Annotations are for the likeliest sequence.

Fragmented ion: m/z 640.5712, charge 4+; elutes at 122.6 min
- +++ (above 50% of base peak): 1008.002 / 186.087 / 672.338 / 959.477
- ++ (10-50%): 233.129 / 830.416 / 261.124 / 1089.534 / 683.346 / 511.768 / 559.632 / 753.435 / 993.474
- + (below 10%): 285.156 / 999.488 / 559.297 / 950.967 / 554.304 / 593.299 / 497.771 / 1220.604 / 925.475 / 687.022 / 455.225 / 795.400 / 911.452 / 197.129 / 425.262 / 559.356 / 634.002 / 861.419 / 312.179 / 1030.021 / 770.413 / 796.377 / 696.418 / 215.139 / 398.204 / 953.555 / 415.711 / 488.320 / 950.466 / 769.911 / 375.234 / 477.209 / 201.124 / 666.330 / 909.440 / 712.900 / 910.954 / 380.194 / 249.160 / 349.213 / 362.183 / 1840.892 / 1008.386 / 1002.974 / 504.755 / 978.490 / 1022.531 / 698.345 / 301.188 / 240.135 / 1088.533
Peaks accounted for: y2 312.18 | y3 425.26 | y4 554.30 | y5 683.35 | y6 830.42 | y6++ 415.71 | y7 993.47 | y9 1220.60 | y13++ 861.42 | y14++ 910.95 | y15++ 959.48 | y16++ 1008.00 | y16+++ 672.34 | y17++ 1089.53 | b2 186.09 | b3 285.16 | y15-H2O++ 950.47 | y15-NH3++ 950.97 | y16-NH3++ 999.49 | internal VP 197.13 | internal VT 201.12 | internal PY-CO 233.13 | internal PY 261.12 | internal EIH-H2O 362.18 | internal EIH 380.19 | internal PVTRED 698.35 | y14++ M+1 911.45
Proposed peptide: GQVPYPPVTREDNLYFEEIHR
Probability: 99%
Modified residues: none
Chemical formula: C116H171N31O35
Calculated monoisotopic mass: 2558.2554 Da
Matched intensity: 75%
Cleavages seen: 14 of 20
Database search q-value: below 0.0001
Protein match: Bacteriochlorophyllide d C-20 methyltransferase (bchU, Q8KGE0)
Location: 131-151
Organism: Chlorobaculum tepidum
Order taken from the database: G1-Q2, T9-D12, N13-L14, H20-R21

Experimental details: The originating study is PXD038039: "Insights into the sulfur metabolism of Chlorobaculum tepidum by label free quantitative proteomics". The material is from Chlorobaculum tepidum TLS. Proteolytic enzyme: trypsin. Fragmented by HCD.